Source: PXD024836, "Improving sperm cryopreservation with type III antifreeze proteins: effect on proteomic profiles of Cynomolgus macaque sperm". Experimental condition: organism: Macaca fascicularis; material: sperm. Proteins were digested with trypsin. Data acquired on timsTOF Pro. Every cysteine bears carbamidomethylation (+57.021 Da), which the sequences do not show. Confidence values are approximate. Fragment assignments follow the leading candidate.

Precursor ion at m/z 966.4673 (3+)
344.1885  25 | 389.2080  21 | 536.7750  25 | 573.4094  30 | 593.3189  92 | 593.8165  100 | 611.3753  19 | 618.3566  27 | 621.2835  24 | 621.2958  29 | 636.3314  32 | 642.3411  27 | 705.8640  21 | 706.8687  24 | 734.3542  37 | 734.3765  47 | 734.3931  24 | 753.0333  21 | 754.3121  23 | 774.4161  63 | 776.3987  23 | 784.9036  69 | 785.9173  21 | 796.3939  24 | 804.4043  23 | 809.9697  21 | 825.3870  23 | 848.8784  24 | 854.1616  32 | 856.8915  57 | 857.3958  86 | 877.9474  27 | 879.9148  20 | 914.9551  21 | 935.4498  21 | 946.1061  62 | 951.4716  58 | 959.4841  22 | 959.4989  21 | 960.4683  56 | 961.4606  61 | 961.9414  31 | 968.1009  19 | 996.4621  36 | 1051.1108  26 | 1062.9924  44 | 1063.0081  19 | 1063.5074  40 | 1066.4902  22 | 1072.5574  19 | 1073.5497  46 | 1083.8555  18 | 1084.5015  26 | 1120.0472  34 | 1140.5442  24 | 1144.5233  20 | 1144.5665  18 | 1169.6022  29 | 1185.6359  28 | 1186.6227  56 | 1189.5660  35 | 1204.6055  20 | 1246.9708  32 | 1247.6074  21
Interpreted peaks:
389.2080,y3
621.2958,y5
734.3931,y6
996.4621,y8
856.8915,y15^2
774.4161,b7
1072.5574,b10
536.7750,b10^2
1185.6359,b11
593.3189,b11^2
705.8640,b13^2
784.9036,b15^2
877.9474,b17^2
951.4716,b18^2
1189.5660,b22^2
961.4606,y17-H2O^2
961.9414,y17-NH3^2
776.3987,b15-NH3^2
804.4043,b16-H2O^2
960.4683,prec-H2O^3
593.8165,b11^2 13C
857.3958,y15^2 13C
Plausible peptides:
- APNLHLQPSNLPQGTGEFDFLTMNQK [very likely]
Modified residues: none | Theoretical neutral mass: 2896.4178 Da | Mass error: -13.0 ppm | Matched intensity: 46% | Measured neutral mass: 2896.380 Da | Stretches of unproven order: A1-Q7, P8-N10, P12-Q13, G14-T15, G16-E17, D19-F20, N24-K26